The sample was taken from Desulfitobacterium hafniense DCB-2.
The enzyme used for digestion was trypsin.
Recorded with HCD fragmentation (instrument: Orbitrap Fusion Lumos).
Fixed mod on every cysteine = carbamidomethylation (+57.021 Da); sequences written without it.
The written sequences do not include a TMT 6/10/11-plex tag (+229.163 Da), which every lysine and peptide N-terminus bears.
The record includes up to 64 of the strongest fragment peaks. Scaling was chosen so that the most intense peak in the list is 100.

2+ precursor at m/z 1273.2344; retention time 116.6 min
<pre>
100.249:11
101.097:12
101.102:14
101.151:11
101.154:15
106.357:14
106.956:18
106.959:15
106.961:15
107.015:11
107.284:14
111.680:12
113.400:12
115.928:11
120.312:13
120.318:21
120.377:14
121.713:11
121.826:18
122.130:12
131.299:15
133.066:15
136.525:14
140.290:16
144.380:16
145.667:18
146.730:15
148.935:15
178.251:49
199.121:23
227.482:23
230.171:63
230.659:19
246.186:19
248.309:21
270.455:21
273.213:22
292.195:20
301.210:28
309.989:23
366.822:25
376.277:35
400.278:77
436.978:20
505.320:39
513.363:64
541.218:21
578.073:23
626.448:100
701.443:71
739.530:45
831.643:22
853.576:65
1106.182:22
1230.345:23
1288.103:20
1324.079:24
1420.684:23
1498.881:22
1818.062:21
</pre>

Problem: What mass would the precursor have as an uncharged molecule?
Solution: 2544.454 Da [(m/z − 1.00728) × 2].

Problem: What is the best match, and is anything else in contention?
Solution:
#1 AVLLLNFPNNPTGYTPVEK (0.99)

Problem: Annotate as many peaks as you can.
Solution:
376.28  y_1
505.32  y_2
701.44  y_4
301.21  b_1
400.28  b_2
513.36  b_3
626.45  b_4
739.53  b_5
853.58  b_6
273.21  a_1
230.17  tag ion

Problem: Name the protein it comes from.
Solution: Aminotransferase class I and II (Dhaf_2948, B8FYP8), residues 192 to 210.

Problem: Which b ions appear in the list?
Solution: b1, b2, b3, b4, b5 and b6.

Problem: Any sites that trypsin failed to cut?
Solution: Count: 0.

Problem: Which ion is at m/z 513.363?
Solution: That peak, m/z 513.363, is b_3: the first 3 residues (AVL), charge 1+.